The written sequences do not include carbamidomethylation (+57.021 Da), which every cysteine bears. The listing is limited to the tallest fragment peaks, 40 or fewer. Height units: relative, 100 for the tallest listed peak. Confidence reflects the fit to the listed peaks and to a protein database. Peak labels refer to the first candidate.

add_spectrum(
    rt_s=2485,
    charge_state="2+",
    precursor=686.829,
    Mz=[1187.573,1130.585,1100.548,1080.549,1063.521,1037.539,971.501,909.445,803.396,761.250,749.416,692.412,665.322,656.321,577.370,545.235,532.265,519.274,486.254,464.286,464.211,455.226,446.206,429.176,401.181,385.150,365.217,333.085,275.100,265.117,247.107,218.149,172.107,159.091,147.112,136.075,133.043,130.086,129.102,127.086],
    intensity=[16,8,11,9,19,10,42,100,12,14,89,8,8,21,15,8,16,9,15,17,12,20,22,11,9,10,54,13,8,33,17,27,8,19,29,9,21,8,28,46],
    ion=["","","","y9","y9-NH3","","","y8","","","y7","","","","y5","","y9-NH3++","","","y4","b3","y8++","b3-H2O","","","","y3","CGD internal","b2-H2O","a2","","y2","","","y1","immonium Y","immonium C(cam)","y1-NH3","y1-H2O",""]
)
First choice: EYK(carb)CGDLVFAK
Posterior probability: 90%
Explained intensity: 64%
Bonds covered: 8 of 10
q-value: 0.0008
From protein: Hepatoma-derived growth factor (HDGF, P51858)
Residues: 9-19
Species: Homo sapiens
Precursor neutral mass: 1371.643 Da
Order not fixed by the main ion series: E1-Y2, G5-D6

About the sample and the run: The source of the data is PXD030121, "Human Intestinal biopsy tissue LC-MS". Sample source (organism): Homo sapiens. The sample: material: colon biopsy tissue; clinical group: severe ulcerative colitis; treatment: none (no infliximab history). Proteolysis was carried out with trypsin. Measured on Orbitrap Exploris 480 (HCD).